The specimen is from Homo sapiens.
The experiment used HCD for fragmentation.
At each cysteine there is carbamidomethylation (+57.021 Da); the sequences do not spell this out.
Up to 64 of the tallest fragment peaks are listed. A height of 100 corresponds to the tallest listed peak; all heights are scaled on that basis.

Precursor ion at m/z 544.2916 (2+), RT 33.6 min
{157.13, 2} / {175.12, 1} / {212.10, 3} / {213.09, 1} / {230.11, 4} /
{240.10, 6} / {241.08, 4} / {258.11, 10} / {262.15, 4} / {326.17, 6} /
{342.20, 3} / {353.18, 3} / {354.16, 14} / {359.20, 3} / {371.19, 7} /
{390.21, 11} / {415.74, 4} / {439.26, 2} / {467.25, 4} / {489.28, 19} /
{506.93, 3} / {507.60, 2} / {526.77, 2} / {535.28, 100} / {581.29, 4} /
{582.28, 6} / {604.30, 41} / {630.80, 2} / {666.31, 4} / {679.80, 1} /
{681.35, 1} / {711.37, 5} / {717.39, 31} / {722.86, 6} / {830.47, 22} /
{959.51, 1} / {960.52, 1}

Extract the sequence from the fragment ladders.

With m/z 544.2916 and charge 2+, the precursor has a neutral mass of 1086.569 Da.

Series: y; read from: C-terminus; start: water plus a proton (19.018):
y1 175.12: +156.10 = R
y2 262.15: +87.03 = S
y3 390.21: +128.06 = Q
y4 489.28: +99.07 = V
y5 604.30: +115.02 = D
y6 717.39: +113.09 = L/I
y7 830.47: +113.08 = L/I
y8 959.51: +129.04 = E
Gap between the last y ion and the whole peptide (MH+): 128.07 = Q

The b ladder begins at 1.007 (a proton) and is read from the N-terminus:
b2 258.11: +257.10 = maybe A + W, or C(+57.02) + P, or E + Q; order not shown
b3 371.19: +113.08 = L/I

The spectrum is assigned to QEILDVQSR, calculated mass 1086.567 Da. The steps do not tell L from I, so the letters chosen there are not shown by the ladders.

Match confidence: 0.99
Assignments: 175.12 [y1]; 230.11 [a2]; 240.10 [b2-H2O]; 241.08 [b2-NH3]; 258.11 [b2]; 262.15 [y2]; 342.20 [internal-ILD]; 353.18 [b3-H2O]; 354.16 [b3-NH3]; 359.20 [y6^2]; 371.19 [b3]; 390.21 [y3]; 415.74 [y7^2]; 467.25 [b4-NH3]; 489.28 [y4]; 535.28 [precursor-H2O^2]; 581.29 [b5-H2O]; 582.28 [b5-NH3]; 604.30 [y5]; 681.35 [b6-NH3]; 717.39 [y6]; 830.47 [y7]; 959.51 [y8]; 960.52 [y8 M+1]